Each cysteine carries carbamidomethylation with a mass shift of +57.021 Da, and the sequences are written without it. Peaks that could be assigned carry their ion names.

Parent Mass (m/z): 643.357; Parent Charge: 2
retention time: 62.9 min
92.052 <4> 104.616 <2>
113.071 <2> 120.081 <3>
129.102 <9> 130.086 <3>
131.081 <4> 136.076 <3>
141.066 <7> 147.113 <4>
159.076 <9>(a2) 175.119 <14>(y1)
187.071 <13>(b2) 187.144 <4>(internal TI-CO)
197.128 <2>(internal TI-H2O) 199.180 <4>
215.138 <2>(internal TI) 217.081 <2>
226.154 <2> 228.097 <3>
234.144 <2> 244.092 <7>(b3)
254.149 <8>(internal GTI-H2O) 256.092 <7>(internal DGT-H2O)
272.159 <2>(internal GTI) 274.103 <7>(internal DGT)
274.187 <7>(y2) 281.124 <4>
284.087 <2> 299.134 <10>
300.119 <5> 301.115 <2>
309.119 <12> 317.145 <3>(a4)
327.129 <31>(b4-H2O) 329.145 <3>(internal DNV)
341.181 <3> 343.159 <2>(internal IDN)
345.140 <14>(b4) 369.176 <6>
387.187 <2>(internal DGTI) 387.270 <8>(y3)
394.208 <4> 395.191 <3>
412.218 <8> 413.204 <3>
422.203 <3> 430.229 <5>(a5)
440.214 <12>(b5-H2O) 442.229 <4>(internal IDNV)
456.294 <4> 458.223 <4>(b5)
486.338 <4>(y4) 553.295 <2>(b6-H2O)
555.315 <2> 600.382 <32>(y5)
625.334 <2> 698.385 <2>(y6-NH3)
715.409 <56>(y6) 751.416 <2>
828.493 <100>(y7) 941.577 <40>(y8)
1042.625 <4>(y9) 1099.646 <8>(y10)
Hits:
#1 ADGTIIDNVIVR (high, 99%)
Formula: C55H96N16O19 | Calculated monoisotopic mass: 1284.7038 Da | Bonds covered: 10 of 11 | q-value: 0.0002 | Order not fixed by the main ion series: A1-D2

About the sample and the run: The sample derives from Segatella baroniae B14. The sample: strain: B14; material: cells; medium: M2-B. Enzymatic digestion was performed using trypsin. Spectra were acquired by HCD fragmentation; the instrument was Q Exactive HF.